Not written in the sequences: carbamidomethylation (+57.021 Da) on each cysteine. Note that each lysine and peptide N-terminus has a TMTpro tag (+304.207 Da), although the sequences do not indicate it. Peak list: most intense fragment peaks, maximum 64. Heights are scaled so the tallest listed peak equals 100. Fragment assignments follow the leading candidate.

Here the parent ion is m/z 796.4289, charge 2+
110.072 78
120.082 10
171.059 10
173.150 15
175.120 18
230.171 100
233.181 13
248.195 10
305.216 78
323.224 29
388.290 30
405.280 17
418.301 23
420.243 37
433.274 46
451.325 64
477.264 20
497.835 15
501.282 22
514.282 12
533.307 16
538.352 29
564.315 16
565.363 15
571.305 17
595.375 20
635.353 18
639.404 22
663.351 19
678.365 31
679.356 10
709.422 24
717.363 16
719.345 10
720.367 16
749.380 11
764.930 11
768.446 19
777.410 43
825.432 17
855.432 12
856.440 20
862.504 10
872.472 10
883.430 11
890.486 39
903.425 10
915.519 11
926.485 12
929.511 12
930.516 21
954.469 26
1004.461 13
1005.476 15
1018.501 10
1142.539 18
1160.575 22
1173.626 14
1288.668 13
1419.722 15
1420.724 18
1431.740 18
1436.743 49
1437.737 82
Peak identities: 305.216 is tag ion | 420.243 is b1 | 451.325 is y1 | 477.264 is b2 | 565.363 is y2 | 635.353 is a3 | 663.351 is b3 | 709.422 is y4 | 720.367 is b4 | 855.432 is a5 | 872.472 is y5 | 883.430 is b5 | 929.511 is y6
Ranking:
#1 DGWGYGSNK, near certain
Modified residues: only the fixed ones
Elemental formula: C59[13C]14H108N14[15N]4O21
Theoretical neutral mass: 1590.8288 Da
Share of listed intensity explained: 22%
Bond coverage: 7 of 8
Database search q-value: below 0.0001
Source protein: Scaffold attachment factor B1 (Safb, D3YXK2)
Position in protein: 818-826

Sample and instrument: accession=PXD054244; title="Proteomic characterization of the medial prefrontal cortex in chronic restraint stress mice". The biological material was derived from Mus musculus. Medial prefrontal cortex lysed in SDS buffer with protease inhibitors, reduced with DTT, alkylated with iodoacetamide, acetone precipitated, digested, TMT labelled; LC-MS/MS on Orbitrap Fusion Lumos. The sample: material: medial prefrontal cortex. The digesting enzyme was trypsin. Acquisition was done on Orbitrap Fusion Lumos.